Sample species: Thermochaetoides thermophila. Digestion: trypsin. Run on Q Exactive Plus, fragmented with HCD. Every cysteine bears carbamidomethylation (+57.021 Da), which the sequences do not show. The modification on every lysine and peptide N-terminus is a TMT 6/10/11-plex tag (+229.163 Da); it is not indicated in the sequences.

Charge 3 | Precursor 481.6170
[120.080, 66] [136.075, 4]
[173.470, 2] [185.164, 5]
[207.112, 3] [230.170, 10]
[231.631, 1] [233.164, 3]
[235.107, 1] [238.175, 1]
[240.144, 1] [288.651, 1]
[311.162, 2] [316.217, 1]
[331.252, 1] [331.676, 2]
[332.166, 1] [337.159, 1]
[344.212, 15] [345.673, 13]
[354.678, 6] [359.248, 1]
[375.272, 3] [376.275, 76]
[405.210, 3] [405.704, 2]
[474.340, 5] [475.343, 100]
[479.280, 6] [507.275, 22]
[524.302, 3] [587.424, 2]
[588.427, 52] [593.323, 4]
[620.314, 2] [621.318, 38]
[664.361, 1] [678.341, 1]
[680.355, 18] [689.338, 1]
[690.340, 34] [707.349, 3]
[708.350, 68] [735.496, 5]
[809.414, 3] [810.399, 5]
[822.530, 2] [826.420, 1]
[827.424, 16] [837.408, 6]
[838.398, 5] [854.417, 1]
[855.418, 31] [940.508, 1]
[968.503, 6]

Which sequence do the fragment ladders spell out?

Charge 3+ and m/z 481.6170 put the neutral mass of the precursor at 1441.829 Da.

In the y series, reading runs from the C-terminus and begins at water plus a proton (19.018):
y1 376.275: +357.257 = K(+229.16)
y2 475.343: +99.068 = V
y3 588.427: +113.084 = L/I
y4 735.496: +147.069 = F
y5 822.530: +87.034 = S
Going from the last y ion to the whole peptide (MH+): 620.31 = residues not identified by this step

In the b series, reading runs from the N-terminus and begins at a proton (1.007):
b1 344.212: +343.205 = N with the terminal +229.16
b2 507.275: +163.063 = Y
b3 621.318: +114.043 = N
b4 708.350: +87.032 = S
b5 855.418: +147.068 = F
b6 968.503: +113.085 = L/I
MH+ - H2O - last b ion: 456.32 = possibly K(+229.16) + V

Calculated mass 1441.833 Da; matched peptide NYNSFLVK. Telling L from I takes more than these masses.

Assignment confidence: 0.99
Interpreted peaks: y1 = 376.275, y2 = 475.343, y2(2+) = 238.175, y3 = 588.427, y4 = 735.496, y5 = 822.530, b1 = 344.212, b2 = 507.275, b3 = 621.318, b4 = 708.350, b5 = 855.418, b6 = 968.503, y1-NH3 = 359.248, b4-H2O = 690.340, b5-H2O = 837.408, b5-NH3 = 838.398, a1 = 316.217, a2 = 479.280, a3 = 593.323, a4 = 680.355, a5 = 827.424, a6 = 940.508, int SF-CO = 207.112, int SF = 235.107, imm. F = 120.080, imm. Y = 136.075, intact tag = 230.170